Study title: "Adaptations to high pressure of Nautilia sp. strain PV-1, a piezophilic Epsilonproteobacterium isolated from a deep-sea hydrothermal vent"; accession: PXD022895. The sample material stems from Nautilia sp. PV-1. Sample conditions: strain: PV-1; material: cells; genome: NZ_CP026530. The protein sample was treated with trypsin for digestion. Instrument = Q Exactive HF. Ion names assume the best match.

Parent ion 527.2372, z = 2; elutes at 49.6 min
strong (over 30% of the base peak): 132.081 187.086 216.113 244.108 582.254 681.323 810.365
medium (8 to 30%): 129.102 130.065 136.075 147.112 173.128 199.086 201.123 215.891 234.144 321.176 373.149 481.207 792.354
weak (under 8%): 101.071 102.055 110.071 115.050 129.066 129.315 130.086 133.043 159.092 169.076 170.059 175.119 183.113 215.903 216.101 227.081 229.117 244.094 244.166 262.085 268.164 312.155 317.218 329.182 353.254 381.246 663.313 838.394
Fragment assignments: y1 147.112 | y2 234.144 | y3 321.176 | y4 481.207 | y5 582.254 | y6 681.323 | y7 810.365 | b2 244.108 | b3 373.149 | y1-H2O 129.102 | y1-NH3 130.086 | y6-H2O 663.313 | y7-H2O 792.354 | a2 216.113 | internal VT-CO 173.128 | internal VT-H2O 183.113 | internal VT 201.123 | internal EV 229.117 | internal TC(+57.02) 262.085 | imm E 102.055 | imm C(cam) 133.043 | imm W 159.092
ID: GWEVTC(+57.02)SSK 99%
PTMs: carbamidomethylation on C6; Molecular formula: C44H68N12O16S; Matched intensity: 73%; Bonds covered: 7 of 8; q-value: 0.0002; Measured neutral mass: 1052.460 Da; Residues whose order the peaks leave open: G1-W2